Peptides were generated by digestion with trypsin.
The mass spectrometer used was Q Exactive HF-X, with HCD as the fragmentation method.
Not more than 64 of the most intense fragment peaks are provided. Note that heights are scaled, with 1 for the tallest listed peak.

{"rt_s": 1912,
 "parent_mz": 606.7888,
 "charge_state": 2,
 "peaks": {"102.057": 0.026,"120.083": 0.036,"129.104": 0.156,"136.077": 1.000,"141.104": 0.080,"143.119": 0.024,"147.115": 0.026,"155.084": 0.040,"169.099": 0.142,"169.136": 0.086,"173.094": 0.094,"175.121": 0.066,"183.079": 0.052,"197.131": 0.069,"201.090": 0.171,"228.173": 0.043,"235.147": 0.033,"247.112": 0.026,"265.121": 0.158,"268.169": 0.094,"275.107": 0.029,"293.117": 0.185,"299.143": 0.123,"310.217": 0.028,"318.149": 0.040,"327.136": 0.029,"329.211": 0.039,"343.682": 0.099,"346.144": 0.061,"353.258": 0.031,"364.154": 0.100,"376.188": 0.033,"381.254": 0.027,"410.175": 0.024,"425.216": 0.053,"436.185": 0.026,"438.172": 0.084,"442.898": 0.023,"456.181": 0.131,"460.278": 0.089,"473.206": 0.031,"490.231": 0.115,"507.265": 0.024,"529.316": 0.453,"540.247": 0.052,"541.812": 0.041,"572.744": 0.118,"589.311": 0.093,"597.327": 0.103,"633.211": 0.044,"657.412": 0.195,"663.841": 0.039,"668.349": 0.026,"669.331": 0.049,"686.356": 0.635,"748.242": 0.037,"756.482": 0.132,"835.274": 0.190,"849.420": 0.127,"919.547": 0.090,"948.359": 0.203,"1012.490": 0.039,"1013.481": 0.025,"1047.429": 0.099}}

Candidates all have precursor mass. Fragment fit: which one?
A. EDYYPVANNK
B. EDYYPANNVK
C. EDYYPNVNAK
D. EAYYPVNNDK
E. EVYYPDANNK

Answer: D

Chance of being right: 99%
Ion assignments:
147.12: y1
376.19: y3
490.23: y4
686.36: y6
343.68: y6²⁺
849.42: y7
425.22: y7²⁺
1012.49: y8
201.09: b2
364.15: b3
129.10: y1-H2O
473.21: y4-NH3
668.35: y6-H2O
669.33: y6-NH3
183.08: b2-H2O
346.14: b3-H2O
102.06: a1
173.09: a2
169.14: internal PV-CO
197.13: internal PV
299.14: internal YY-CO
327.14: internal YY
540.25: internal PVNND
136.08: imm Y
Probable second peptide in the scan: EYYVKPSVAR (2+), giving y1 175.12, b2 293.12, b3 456.18, y5 529.32, y6 657.41, y7 756.48, y8 919.55